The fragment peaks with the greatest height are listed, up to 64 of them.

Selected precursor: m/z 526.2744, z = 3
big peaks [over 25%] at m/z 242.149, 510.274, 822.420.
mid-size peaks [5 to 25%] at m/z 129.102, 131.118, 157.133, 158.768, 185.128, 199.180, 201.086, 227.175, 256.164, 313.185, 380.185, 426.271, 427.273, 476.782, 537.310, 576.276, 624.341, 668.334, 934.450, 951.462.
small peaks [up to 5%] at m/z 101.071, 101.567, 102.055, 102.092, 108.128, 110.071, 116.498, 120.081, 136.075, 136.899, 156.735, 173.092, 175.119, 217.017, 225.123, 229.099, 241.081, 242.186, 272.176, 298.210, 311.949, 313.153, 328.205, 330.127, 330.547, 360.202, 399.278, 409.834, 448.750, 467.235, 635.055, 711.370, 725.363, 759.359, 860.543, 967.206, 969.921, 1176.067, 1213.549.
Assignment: LQALAEEPSQPHTR
Confidence: firm
Alternative assignments: none close
Elemental formula: C67H109N21O23; Monoisotopic mass: 1575.8005 Da; Precursor error: +0.5 ppm; Cleavages seen: 8 of 13; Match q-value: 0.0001; From protein: Rho guanine nucleotide exchange factor 16 (ARHGEF16, Q5VV41); Position in protein: 177-190; Organism: Homo sapiens; Order taken from the database: L1-Q2, A5-E6, S9-Q10, P11-T13
Ion assignments: 101.071 -> Imm-Q, 102.055 -> Imm-E, 110.071 -> Imm-H, 157.133 -> internal-AL-CO, 173.092 -> internal-AE-CO, 175.119 -> y1, 185.128 -> internal-AL, 201.086 -> internal-AE, 225.123 -> b2-NH3, 242.149 -> b2, 256.164 -> internal-ALA, 313.185 -> b3, 330.127 -> internal-AEE, 426.271 -> b4, 467.235 -> y8-H2O++, 510.274 -> y4, 576.276 -> y10++, 668.334 -> y12++, 725.363 -> y6, 822.420 -> y7, 951.462 -> y8

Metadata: Sample organism: Homo sapiens. Digested with trypsin. The instrument used was Q Exactive Plus. The software merged each recognised isotope cluster into one peak at charge 1.